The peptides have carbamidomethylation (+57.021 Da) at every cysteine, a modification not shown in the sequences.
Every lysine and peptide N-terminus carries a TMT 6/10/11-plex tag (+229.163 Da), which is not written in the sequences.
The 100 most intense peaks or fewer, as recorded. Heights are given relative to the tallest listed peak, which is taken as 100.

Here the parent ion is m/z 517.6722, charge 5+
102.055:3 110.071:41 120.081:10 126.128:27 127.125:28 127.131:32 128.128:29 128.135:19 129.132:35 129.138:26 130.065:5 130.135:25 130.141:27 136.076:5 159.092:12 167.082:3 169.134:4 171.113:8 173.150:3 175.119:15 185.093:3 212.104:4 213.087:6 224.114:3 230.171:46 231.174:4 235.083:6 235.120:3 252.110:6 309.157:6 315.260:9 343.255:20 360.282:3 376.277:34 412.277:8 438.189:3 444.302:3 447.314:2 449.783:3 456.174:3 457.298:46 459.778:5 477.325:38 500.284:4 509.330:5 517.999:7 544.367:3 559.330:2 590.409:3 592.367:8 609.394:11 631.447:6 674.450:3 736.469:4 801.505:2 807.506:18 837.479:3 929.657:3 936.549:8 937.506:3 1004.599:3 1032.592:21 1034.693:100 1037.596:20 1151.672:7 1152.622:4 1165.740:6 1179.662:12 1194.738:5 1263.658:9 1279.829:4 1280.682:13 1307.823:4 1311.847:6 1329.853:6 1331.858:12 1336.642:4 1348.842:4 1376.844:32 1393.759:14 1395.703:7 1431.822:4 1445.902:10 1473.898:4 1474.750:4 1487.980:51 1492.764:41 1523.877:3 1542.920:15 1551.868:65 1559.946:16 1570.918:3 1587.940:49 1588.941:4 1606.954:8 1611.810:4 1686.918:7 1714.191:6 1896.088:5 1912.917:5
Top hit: LNPTWNHPDQDTEAGFKR (confident, 99%)
Chemical formula: C109[13C]8H176N30[15N]2O34
Theoretical neutral mass: 2583.3236 Da
Error: +0.4 ppm
Bond coverage: 11 of 17
Organism: Homo sapiens
Precursor neutral mass: 2583.325 Da
Annotation: 230.171 -> whole tag | 457.298 -> b2 | 110.071 -> Imm-H | 1492.764 -> y11 | 129.132 -> reporter ion | 127.131 -> reporter ion | 128.128 -> reporter ion | 127.125 -> reporter ion | 126.128 -> reporter ion | 130.141 -> reporter ion | 129.138 -> reporter ion | 130.135 -> reporter ion | 343.255 -> b1 | 1037.596 -> y7 | 128.135 -> reporter ion | 807.506 -> y5 | 175.119 -> y1 | 1280.682 -> y9 | 159.092 -> Imm-W | 120.081 -> Imm-F | 1263.658 -> y9-NH3 | 315.260 -> a1 | 936.549 -> y6 | 1395.703 -> y10 | 1912.917 -> y14-NH3 | 736.469 -> y4 | 1611.810 -> y12-H2O | 1152.622 -> y8 | 231.174 -> whole tag M+1 | 1474.750 -> y11-H2O | 438.189 -> internal WNH | 456.174 -> internal PDQD | 102.055 -> Imm-E | 937.506 -> b6-H2O

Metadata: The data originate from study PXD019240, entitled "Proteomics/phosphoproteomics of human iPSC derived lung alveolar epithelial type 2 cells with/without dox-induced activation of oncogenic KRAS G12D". Source species: Homo sapiens. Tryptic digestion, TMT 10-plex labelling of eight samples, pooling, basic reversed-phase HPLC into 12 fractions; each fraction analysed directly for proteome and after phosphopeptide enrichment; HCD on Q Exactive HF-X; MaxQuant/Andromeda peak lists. Proteolysis was carried out with trypsin. Acquired on Q Exactive HF-X. These are deconvoluted peaks, so an ion of higher charge, the precursor included, can appear at its 1+ m/z.